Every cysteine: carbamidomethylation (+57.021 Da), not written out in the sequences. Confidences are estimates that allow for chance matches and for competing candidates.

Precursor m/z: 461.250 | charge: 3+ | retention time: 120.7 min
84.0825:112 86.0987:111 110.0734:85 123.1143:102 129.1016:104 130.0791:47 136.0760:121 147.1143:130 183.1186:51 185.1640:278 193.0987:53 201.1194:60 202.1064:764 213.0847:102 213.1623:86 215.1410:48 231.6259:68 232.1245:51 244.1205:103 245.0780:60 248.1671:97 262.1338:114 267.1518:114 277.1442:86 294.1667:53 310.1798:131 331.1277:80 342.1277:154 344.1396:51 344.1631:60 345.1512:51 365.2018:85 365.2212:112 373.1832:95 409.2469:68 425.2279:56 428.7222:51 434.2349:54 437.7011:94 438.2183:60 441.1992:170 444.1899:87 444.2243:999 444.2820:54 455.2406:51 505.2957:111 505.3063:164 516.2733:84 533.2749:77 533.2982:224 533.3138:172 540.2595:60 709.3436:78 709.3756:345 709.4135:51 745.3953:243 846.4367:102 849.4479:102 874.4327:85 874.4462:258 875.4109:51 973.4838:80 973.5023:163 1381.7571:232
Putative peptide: HRAPAPDEVVYK
Posterior probability: 0.99
Next best: none found
Mods: none
Formula: C62H96N18O18
Explained intensity: 35%
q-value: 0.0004
Source protein: Leishmanolysin-like peptidase (XELAEV_18044344mg, A0A974BYW0)
Location: 41-52
Order not shown by the fragments: H1-R2, P6-D7
Identified fragments: y1 147.1143, y2 310.1798, y3 409.2469, y7 849.4479, y7^2 425.2279, b2 294.1667, b3 365.2018, b4^2 231.6259, b5 533.2982, b5^2 267.1518, b7 745.3953, b7^2 373.1832, b8 874.4327, b8^2 437.7011, b9 973.4838, y1-H2O 129.1016, b2-NH3 277.1442, b5-NH3 516.2733, b8-H2O^2 428.7222, a5 505.3063, a8 846.4367, precursor-H2O^3 455.2406, PDE internal 342.1277, PDEV internal 441.1992, immonium K-NH3 84.0825, immonium H 110.0734, immonium Y 136.0760

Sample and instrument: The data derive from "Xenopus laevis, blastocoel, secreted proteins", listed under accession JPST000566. Derived from Xenopus laevis. Proteome analysis of blastocoel fluid from Xenopus laevis embryos to identify secreted proteins, using sensitive nanoLC-MS/MS with miniaturized spray columns. Proteins were digested with trypsin.